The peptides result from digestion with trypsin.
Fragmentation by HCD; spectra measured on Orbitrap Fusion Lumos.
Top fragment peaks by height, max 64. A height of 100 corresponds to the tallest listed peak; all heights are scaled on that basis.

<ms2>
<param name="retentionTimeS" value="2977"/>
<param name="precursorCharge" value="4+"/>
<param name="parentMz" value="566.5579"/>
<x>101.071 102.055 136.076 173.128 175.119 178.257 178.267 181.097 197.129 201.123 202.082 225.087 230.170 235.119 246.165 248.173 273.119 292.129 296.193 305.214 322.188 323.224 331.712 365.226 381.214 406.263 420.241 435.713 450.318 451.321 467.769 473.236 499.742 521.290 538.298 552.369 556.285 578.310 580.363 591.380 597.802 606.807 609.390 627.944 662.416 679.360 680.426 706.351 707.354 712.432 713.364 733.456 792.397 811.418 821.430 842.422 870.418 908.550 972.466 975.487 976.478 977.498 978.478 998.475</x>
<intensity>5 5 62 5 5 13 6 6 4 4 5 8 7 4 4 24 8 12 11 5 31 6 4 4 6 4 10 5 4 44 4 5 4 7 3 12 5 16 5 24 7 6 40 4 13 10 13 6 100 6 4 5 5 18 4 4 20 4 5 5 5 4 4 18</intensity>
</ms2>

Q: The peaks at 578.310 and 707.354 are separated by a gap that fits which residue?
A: A residue mass of 129.043, that of glutamate (E), matches the observed gap of 129.044.

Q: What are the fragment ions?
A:
m/z 451.321: y1
m/z 552.369: y2
m/z 609.390: y3
m/z 680.426: y4
m/z 420.241: b1
m/z 521.290: b2
m/z 578.310: b3
m/z 707.354: b4
m/z 870.418: b5
m/z 998.475: b6
m/z 591.380: y3-H2O
m/z 296.193: y3-H2O 2+
m/z 662.416: y4-H2O
m/z 331.712: y4-H2O 2+
m/z 733.456: y5-H2O
m/z 467.769: y7-H2O 2+
m/z 679.360: a4
m/z 842.422: a5
m/z 173.128: internal TV-CO
m/z 201.123: internal TV
m/z 202.082: internal SN
m/z 273.119: internal SNA
m/z 292.129: internal YQ
m/z 101.071: immonium Q
m/z 102.055: immonium E
m/z 136.076: immonium Y
m/z 305.214: intact tag

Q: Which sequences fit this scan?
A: (tmtpro)-DTGEYQLTVSNAAGTK(tmtpro) (99%)